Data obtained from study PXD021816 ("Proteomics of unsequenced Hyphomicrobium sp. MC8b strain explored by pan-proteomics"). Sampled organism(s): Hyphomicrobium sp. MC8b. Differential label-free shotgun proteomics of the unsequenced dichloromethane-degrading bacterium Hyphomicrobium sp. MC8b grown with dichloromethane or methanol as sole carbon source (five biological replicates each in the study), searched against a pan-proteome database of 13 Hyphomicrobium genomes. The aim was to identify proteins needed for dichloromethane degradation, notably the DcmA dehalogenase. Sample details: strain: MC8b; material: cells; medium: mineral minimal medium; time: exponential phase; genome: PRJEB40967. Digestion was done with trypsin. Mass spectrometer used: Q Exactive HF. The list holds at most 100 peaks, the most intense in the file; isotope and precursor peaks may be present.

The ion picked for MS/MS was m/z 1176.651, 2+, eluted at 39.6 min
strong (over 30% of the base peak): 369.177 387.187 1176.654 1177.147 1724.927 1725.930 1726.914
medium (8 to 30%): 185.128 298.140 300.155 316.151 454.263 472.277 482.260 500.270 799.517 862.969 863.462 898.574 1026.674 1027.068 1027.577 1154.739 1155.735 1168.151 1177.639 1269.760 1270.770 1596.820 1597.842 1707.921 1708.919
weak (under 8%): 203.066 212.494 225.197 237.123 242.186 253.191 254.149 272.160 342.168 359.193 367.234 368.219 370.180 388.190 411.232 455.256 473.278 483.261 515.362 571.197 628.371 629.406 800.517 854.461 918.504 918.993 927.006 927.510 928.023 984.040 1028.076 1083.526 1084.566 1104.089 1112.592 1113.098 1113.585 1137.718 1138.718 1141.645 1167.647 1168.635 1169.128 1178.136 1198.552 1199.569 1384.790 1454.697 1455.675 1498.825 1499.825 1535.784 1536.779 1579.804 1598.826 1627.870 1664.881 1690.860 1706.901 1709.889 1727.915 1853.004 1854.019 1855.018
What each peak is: 515.362 y4, 629.406 y5 +N, 799.517 y7 +GI, 898.574 y8 +V, 1026.674 y9 +K, 1154.739 y10 +Q, 1269.760 y11 +D, 1384.790 y12 +D, 1498.825 y13 +N, 1627.870 y14 +E, 1724.927 y15 +P, 862.969 y15(2+), 1853.004 y16 +K, 927.006 y16(2+), 1027.068 y18(2+) +SL, 1084.566 y19(2+) +D, 185.128 b2 +AL, 300.155 b3 +D, 387.187 b4 +S, 500.270 b5 +L, 628.371 b6 +K, 854.461 b8 +PE, 1083.526 b10 +ND, 1198.552 b11 +D, 1454.697 b13 +QK, 1137.718 y10-NH3, 1706.901 y15-H2O, 1707.921 y15-NH3, 918.504 y16-NH3(2+), 369.177 b4-H2O, 482.260 b5-H2O, 1535.784 b14-H2O, 1536.779 b14-NH3, 272.160 a3, 359.193 a4, 472.277 a5, 1167.647 precursor-H2O(2+), 1168.151 precursor-NH3(2+), 203.066 DS internal, 242.186 LK internal, 298.140 LDS-H2O internal, 316.151 LDS internal, 571.197 PENDD internal, 370.180 b4-H2O+i, 388.190 b4+i, 473.278 a5+i, 483.261 b5-H2O+i, 800.517 y7+i, 863.462 y15(2+)+i, 927.510 y16(2+)+i, 1027.577 y18(2+)+i, 1028.076 y18(2+)+2i, 1138.718 y10-NH3+i, 1155.735 y10+i, 1270.770 y11+i, 1499.825 y13+i, 1708.919 y15-NH3+i, 1725.930 y15+i, 1854.019 y16+i, 1855.018 y16+2i
Putative IDs:
  ALDSLKPENDDQKVGINIVRK | confident, 99%
Formula: C101H174N30O34
Bonds covered: 15 of 20
From protein: Chaperonin GroEL (groEL, A0A1I7MYD5)
Residues: 424-444
Order taken from the database: A1-L2, G15-I16, I18-K21